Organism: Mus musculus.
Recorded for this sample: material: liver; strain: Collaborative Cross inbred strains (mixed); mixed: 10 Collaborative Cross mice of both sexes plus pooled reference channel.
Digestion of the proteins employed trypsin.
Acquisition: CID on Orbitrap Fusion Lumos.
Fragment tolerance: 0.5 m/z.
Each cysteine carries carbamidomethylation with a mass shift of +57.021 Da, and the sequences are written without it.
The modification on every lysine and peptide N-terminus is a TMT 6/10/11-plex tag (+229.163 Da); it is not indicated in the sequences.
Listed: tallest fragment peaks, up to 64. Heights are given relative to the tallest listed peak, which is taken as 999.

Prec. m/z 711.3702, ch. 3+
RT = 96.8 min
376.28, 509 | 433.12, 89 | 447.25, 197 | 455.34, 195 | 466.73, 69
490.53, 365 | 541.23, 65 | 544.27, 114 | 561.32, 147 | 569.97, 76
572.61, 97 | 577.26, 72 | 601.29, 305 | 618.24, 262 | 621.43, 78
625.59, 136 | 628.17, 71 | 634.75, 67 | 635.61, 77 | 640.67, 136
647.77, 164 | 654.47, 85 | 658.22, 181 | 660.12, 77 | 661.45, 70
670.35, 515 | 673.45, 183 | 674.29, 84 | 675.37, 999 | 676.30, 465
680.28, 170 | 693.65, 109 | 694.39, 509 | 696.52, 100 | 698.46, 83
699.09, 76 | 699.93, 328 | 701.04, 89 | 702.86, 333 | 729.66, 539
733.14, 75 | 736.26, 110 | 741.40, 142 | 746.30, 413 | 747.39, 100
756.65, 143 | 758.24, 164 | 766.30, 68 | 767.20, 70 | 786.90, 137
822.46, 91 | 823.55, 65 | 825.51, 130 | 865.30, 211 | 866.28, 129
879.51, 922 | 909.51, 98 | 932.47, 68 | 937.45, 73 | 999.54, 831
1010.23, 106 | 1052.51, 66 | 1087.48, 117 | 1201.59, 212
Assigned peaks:
* 376.28 = y1
* 621.43 = y3
* 736.26 = y4
* 865.30 = y5
* 541.23 = y7^2
* 766.30 = b4
* 569.97 = b8^2
* 699.09 = b10^2
* 756.65 = b11^2
* 490.53 = y2 or b2
* 866.28 = y5+i
Candidates, best first:
  IFYLVADSEEDMNK (99%)
Modifications: only the fixed ones | Calculated mass: 2131.0913 Da | Matched intensity: 14% | Bond coverage: 7 of 13 | Protein's organism: Mus musculus | Neutral mass: 2131.089 Da | Residues the ladder does not order: I1-L4, V5-D7, M12-N13